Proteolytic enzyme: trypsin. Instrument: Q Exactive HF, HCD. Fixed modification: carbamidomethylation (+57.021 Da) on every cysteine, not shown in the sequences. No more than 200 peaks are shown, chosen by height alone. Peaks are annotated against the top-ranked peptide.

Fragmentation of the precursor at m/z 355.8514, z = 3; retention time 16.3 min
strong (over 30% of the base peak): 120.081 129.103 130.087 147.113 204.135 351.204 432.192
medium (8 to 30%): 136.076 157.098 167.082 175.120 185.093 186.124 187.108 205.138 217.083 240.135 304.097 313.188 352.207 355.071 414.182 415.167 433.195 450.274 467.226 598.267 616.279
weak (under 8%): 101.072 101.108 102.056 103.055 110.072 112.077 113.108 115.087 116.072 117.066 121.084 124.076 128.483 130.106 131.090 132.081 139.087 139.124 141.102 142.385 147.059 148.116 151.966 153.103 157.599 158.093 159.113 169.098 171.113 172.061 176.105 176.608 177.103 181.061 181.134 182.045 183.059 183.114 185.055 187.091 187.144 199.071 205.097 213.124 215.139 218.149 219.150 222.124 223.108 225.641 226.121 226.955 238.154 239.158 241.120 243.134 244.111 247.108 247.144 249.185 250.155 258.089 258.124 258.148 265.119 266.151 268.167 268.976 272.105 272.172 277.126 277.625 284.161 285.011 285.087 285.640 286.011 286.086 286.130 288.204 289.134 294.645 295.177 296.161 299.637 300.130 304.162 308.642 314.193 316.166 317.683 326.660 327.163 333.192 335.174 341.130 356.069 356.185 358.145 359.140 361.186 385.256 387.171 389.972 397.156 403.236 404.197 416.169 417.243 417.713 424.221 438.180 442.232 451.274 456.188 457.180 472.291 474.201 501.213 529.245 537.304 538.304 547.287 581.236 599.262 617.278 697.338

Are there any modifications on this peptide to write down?
Yes, record oxidation on M3.

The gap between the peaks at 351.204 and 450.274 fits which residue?
Gap 99.070: valine (V), residue mass 99.068.

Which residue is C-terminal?
K, that is, lysine.

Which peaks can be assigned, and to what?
{"101.108": "a1", "102.056": "immonium E", "120.081": "immonium F", "121.084": "immonium F+i", "129.103": "y1-H2O", "130.087": "y1-NH3", "130.106": "y1-H2O+i", "131.090": "y1-NH3+i", "147.113": "y1", "148.116": "y1+i", "176.105": "y3^2", "176.608": "y3^2+i", "177.103": "int(FG-CO)", "186.124": "y2-H2O", "187.108": "y2-NH3", "204.135": "y2", "205.097": "int(FG)", "205.138": "y2+i", "219.150": "int(VF-CO)", "225.641": "y4^2", "240.135": "b2-H2O", "241.120": "b2-NH3", "247.144": "int(VF)", "258.148": "b2", "299.637": "b5-H2O^2", "300.130": "b5-NH3^2", "308.642": "b5^2", "333.192": "y3-H2O", "351.204": "y3", "352.207": "y3+i", "359.140": "int(M(ox)PN)", "361.186": "int(NVF)", "387.171": "b3-H2O", "450.274": "y4", "451.274": "y4+i", "547.287": "y5-NH3", "598.267": "b5-H2O", "616.279": "b5", "617.278": "b5+i", "697.338": "b6-H2O"}

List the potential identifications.
1. KEM(ox)PNVFGK - high

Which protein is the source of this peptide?
EH domain-containing protein 1 (EHD1, Q9H4M9), residues 316 to 324.

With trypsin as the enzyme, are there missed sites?
1 skipped, after K1.

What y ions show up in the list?
y1, y2, y3 and y4.